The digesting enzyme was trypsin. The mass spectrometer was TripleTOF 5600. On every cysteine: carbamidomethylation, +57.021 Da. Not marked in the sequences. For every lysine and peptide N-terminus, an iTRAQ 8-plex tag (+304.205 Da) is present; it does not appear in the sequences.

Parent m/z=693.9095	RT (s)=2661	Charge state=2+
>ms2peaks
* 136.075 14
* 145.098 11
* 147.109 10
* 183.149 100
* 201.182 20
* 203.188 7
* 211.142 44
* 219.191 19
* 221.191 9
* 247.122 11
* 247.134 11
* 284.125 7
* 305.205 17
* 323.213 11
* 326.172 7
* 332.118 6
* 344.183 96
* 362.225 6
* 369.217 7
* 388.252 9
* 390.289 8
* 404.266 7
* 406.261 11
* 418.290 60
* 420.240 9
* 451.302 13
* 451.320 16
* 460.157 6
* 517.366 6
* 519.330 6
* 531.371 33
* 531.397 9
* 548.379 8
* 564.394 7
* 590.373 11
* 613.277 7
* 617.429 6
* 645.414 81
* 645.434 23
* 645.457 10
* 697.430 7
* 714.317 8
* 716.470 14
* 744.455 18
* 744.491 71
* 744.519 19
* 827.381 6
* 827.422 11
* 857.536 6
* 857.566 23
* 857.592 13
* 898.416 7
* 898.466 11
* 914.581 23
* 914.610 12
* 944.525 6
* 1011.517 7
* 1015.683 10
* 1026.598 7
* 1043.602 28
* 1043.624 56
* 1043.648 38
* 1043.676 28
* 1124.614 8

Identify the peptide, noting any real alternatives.
IINVIGEPID (confident)

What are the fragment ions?
326.17 -> y3-H2O, 344.18 -> y3, 418.29 -> b1, 531.37 -> b2, 617.43 -> a3, 645.41 -> b3, 744.49 -> b4, 857.57 -> b5, 914.61 -> b6, 1026.60 -> b7-NH3, 1043.65 -> b7

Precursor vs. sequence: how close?
That is an error of -2.0 ppm, since the calculated m/z is 693.9109.

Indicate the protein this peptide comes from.
ATP synthase subunit beta (Ahy_B09g099922, A0A444XW75), residues 173 to 182; the same sequence is also encoded elsewhere (other genes: 1).

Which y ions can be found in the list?
y3.